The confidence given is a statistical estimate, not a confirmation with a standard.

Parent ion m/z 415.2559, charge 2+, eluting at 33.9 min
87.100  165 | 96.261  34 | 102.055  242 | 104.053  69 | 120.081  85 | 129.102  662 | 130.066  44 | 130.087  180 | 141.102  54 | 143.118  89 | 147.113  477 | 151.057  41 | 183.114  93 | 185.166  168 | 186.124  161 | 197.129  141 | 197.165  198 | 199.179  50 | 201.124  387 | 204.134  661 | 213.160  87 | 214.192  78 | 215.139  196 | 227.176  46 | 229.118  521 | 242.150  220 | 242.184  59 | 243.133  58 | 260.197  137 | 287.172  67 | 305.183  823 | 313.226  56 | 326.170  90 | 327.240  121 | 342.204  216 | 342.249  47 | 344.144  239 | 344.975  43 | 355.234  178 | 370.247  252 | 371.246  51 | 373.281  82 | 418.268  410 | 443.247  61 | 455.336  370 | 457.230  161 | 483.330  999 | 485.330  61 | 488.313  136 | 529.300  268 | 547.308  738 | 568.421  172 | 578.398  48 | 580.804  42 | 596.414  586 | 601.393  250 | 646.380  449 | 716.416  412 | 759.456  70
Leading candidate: LDLDLLK
Assignment confidence: uncertain, 45%
Alternative assignments: IDIDLLK (uncertain, 45%)
Assignments (first sequence):
129.10  y1-18
130.09  y1-17
147.11  y1
201.12  a2
229.12  b2
260.20  y2
342.20  b3
344.14  internal-DLD
373.28  y3
457.23  b4
488.31  y4
601.39  y5
716.42  y6
Likely co-fragmented peptide: KLAGILVELTGK, charge 3, m/z 414.60; its peaks: y2 204.13, b2 242.18, y3 305.18, b3 313.23, b4 370.25, y4 418.27, b5 483.33, y5 547.31, b6 596.41, y6 646.38

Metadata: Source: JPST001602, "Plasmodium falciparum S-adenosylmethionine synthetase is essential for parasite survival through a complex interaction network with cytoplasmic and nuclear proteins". Experimental condition: organism: Plasmodium falciparum; strain: NF54; extract: streptavidin pull-down of biotinylated proteins; method: nanoLC-MS/MS Orbitrap Exploris 480 DDA positive mode. Enzyme used for proteolysis: trypsin. Frag. method: HCD.